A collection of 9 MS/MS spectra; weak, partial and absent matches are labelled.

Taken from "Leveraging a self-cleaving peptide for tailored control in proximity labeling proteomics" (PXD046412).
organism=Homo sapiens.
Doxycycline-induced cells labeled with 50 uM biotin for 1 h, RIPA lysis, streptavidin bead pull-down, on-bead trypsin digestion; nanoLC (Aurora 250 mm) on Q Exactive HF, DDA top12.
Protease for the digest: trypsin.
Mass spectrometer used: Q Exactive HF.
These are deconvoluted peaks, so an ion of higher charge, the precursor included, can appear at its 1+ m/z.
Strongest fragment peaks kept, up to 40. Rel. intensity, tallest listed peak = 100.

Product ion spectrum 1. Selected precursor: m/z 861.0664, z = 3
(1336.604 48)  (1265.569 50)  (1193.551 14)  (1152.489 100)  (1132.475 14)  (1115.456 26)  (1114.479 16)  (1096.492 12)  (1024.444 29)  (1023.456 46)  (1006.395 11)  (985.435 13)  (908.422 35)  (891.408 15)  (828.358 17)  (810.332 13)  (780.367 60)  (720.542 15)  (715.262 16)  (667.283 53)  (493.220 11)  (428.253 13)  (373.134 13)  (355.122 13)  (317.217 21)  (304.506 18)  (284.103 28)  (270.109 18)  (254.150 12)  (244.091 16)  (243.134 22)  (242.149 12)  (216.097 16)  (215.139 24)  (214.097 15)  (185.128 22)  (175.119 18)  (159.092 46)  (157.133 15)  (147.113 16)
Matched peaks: 147.113: y1 +K, 317.217: y3 +GL, 667.283: y5 +C(cys)Q, 780.367: y6 +I, 908.422: y7 +Q, 1023.456: y8 +D, 1152.489: y9 +E, 1265.569: y10 +I, 1336.604: y11 +A, 1132.475: b10, 428.253: y4-NH3, 891.408: y7-NH3, 284.103: b2-NH3, 715.262: b6-NH3, 828.358: b7-NH3, 985.435: b9-H2O, 1114.479: b10-H2O, 1115.456: b10-NH3, 157.133: internal-IA-CO, 185.128: internal-IA, 215.139: internal-TL, 216.097: internal-NT, 242.149: internal-QI, 243.134: internal-EI, 244.091: internal-DQ, 355.122: internal-EDQ-H2O, 373.134: internal-EDQ, 159.092: immonium W
Proposed peptide: WNTDNTLGTEIAIEDQIC(cys)QGLK
Probability: 0.40
Runners-up: another sequence or form (0.60)

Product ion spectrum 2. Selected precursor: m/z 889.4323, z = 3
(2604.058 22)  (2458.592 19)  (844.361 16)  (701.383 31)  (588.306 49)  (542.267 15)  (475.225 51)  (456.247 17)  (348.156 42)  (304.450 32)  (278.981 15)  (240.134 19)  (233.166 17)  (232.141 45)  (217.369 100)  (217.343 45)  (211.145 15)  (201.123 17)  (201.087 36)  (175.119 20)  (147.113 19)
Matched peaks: 175.119: y1 +R, 232.141: y2 +G, 475.225: y5 +GAD, 588.306: y6 +I, 201.087: b2 +AE, 348.156: b3 +F, 201.123: internal-SL, 211.145: internal-LP
Proposed peptide: AEFLPTDHSLSEFEFDVIIGADGR via the M+1 peak
Probability: 0.90
Protein match: [F-actin]-monooxygenase MICAL2 (MICAL2, O94851) | Order not shown by the fragments: A1-E2, L4-I18, G20-D22

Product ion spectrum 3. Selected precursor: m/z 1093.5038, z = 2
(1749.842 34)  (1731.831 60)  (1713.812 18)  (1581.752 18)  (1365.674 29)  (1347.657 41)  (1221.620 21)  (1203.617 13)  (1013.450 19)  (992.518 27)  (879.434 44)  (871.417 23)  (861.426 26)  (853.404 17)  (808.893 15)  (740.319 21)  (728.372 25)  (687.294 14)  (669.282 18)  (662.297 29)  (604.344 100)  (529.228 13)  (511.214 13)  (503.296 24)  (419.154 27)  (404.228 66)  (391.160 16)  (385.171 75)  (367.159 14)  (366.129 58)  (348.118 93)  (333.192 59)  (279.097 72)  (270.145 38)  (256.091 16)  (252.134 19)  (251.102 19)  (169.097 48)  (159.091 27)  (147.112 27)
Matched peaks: 147.112: y1 +K, 333.192: y2 +W, 404.228: y3 +A, 503.296: y4 +V, 604.344: y5 +T, 879.434: y7 +GW(diox), 992.518: y8 +L, 1221.620: y11 +GTA, 1365.674: y13 +GS, 1581.752: y15 +TD, 1749.842: y17 +PA, 279.097: b2 +YD, 366.129: b3 +S, 861.426: y7-H2O, 1203.617: y11-H2O, 1347.657: y13-H2O, 1731.831: y17-H2O, 348.118: b3-H2O, 419.154: b4-H2O, 251.102: a2, 169.097: internal-AP, 252.134: internal-PAT-H2O, 270.145: internal-PAT, 385.171: internal-PATD, 529.228: internal-PATDGS, 159.091: immonium W
Proposed peptide: YDSAPATDGSGTALGW(diox)TVAWK
Probability: 0.90
Protein match: Streptavidin (P22629) | Order not shown by the fragments: Y1-D2, P5-A6, T7-D8, G9-S10, G11-A13, G15-W16

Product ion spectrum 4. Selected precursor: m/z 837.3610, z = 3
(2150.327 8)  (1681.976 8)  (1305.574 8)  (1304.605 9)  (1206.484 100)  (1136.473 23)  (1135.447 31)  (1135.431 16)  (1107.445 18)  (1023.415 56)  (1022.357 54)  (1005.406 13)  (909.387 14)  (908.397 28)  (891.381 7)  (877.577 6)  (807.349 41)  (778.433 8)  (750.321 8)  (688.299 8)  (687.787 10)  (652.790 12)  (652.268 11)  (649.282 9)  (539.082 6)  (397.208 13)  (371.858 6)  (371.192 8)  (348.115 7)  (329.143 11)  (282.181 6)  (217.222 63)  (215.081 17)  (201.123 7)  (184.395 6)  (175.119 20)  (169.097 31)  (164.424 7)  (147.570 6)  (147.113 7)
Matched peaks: 175.119: y1 +R, 649.282: y5, 750.321: y6 +T, 807.349: y7 +G, 908.397: y8 +T, 1023.415: y9 +D, 1304.605: y12 +PAL, 652.790: y12 2+, 1022.357: b9, 1135.447: b10 +L, 1206.484: b11 +A, 652.268: b12 2+ +P, 687.787: b13 2+ +A, 891.381: y8-NH3, 1005.406: y9-H2O, 1107.445: a10, 169.097: internal-AP, 282.181: internal-LAP, 397.208: internal-DLAP
Proposed peptide: DN(-nh3)GEFSHHDLAPALDTGTTEEDR
Probability: 0.65
Runners-up: another sequence or form (0.35)

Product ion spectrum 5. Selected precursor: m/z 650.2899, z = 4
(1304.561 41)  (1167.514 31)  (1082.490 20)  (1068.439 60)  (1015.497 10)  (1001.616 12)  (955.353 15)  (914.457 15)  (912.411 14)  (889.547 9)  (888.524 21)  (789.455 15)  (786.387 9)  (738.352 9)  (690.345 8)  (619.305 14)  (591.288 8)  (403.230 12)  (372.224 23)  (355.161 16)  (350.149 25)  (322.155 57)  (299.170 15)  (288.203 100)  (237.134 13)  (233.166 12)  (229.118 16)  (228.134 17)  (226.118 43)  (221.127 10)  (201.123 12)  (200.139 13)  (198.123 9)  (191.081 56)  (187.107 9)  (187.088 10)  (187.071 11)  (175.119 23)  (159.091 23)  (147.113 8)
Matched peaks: 175.119: y1 +R, 288.203: y2 +I, 403.230: y3 +D, 619.305: y5 +SE, 955.353: y7 +C(cys)N, 1068.439: y8 +L, 1167.514: y9 +V, 1304.561: y10 +H, 912.411: y15 2+, 350.149: b2 +YW, 322.155: a2, 187.071: internal-GE, 198.123: internal-PQ-CO, 201.123: internal-DI-CO, 226.118: internal-PQ, 229.118: internal-DI, 237.134: internal-VH, 355.161: internal-PQE, 159.091: immonium W
Proposed peptide: YWPQEAGEYAVHVLC(cys)NSEDIR
Probability: 0.85
Runners-up: another sequence or form (0.15)
Protein match: Filamin-A (FLNA, P21333) | Order not shown by the fragments: Y1-W2, P3-A6, G7-V11, C15-N16, S17-E18

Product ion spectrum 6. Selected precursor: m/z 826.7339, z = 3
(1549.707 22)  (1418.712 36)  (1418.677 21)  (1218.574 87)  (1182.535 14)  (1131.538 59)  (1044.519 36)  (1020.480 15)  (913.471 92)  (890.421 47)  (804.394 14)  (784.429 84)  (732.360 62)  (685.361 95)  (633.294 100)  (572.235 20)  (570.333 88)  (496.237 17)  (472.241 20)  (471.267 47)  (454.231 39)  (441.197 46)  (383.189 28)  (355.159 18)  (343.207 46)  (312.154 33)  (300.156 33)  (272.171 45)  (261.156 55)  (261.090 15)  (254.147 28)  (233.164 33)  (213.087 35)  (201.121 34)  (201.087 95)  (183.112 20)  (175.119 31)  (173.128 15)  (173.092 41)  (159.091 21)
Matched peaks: 175.119: y1 +R, 272.171: y2 +P, 343.207: y3 +A, 471.267: y4 +Q, 570.333: y5 +V, 685.361: y6 +D, 784.429: y7 +V, 913.471: y8 +E, 1044.519: y9 +M, 1131.538: y10 +S, 1218.574: y11 +S, 1418.677: y13 +SL, 201.087: b2 +AE, 300.156: b3 +V, 472.241: b5 +TA, 383.189: b4-H2O, 454.231: b5-H2O, 173.092: a2, 173.128: internal-VT-CO, 183.112: internal-VT-H2O, 201.121: internal-VT, 213.087: internal-PD, 261.090: internal-ME, 312.154: internal-PDV
Proposed peptide: AEVTAPDVKM(ox)SLSSMEVDVQAPR via the M+2 peak
Probability: 0.90
Protein match: Protein AHNAK2 (AHNAK2, Q8IVF2) | Order not shown by the fragments: A1-E2, T4-A5, P6-M10, S11-L12

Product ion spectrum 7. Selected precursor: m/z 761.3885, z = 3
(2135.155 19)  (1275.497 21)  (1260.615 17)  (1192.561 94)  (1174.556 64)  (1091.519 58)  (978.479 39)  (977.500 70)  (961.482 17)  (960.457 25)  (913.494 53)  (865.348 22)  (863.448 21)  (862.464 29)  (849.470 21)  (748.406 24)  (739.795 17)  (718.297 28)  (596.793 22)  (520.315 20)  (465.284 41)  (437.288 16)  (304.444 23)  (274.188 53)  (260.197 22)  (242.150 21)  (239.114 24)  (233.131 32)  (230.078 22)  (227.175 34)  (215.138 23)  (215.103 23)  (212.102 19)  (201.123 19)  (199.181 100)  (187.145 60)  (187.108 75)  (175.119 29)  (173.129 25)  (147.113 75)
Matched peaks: 147.113: y1 +K, 260.197: y2 +I, 187.145: y3 2+ +L, 520.315: y4 +M(ox), 862.464: y7 +NDI, 227.175: b2 +II, 465.284: b4 +TH, 977.500: b9, 1091.519: b10 +N, 1192.561: b11 +T, 596.793: b11 2+, 913.494: y8-CH4SO, 960.457: b9-NH3, 1174.556: b11-H2O, 199.181: a2, 437.288: a4, 215.138: internal-IT, 230.078: internal-DN, 239.114: internal-TH
Proposed peptide: IITHPN(-nh3)FNGNTLDNDIM(ox)LIK
Probability: 0.25
Runners-up: IITHPNFNGN(-nh3)TLDNDIM(ox)LIK (0.25); IITHPNFN(-nh3)GNTLDNDIM(ox)LIK (0.25); another sequence or form (0.25)

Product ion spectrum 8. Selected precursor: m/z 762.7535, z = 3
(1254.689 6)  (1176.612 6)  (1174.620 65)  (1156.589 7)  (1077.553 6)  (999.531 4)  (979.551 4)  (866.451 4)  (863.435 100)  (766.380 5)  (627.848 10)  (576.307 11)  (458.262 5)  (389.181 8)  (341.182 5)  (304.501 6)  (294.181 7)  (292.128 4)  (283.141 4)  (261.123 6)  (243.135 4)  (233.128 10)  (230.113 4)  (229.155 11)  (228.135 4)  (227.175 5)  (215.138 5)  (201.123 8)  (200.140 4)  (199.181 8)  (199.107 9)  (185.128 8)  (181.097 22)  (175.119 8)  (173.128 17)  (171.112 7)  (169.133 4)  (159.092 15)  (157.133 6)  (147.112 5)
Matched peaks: 175.119: y1 +R, 576.307: y6, 766.380: y7 +W(kyn), 863.435: y8 +P, 1077.553: y10 +TL, 1174.620: y11 +P, 185.128: b2 +IA, 999.531: b11, 341.182: b4-H2O, 157.133: a2, 171.112: internal-VA, 173.128: internal-SI-CO, 181.097: internal-PT-H2O, 199.107: internal-PT, 201.123: internal-SI, 215.138: internal-TL, 230.113: internal-QT, 159.092: immonium W
Proposed peptide: IASSIVAQTAGIPTLPW(kyn)SGSGLR
Probability: 0.40
Runners-up: another sequence or form (0.60)

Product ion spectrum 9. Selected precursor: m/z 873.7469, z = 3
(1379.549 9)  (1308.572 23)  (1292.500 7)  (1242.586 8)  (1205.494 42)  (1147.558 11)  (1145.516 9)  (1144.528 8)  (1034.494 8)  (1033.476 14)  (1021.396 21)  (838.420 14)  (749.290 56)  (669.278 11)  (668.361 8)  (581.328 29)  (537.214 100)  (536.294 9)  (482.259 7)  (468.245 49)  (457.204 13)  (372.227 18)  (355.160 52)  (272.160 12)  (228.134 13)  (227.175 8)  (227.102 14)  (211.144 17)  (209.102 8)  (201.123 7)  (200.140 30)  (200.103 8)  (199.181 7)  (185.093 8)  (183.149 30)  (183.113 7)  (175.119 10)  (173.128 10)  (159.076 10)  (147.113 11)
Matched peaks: 147.113: y1 +K, 537.214: y4 +PC(cys)A, 749.290: y6 +PD, 1021.396: y9 +SNA, 1205.494: y11 +PS, 1292.500: y12 +S, 1379.549: y13 +S, 159.076: b2 +SA, 272.160: b3 +I, 200.140: y2-H2O, 201.123: y2-NH3, 355.160: internal-PEQ, 457.204: internal-PSSNA, 468.245: internal-IPEQ, 581.328: internal-PEQII, 668.361: internal-PEQIIS
Proposed peptide: SAIPEQIISSTLSSPSSNAPDPC(cys)AK
Probability: 0.40
Runners-up: another sequence or form (0.60)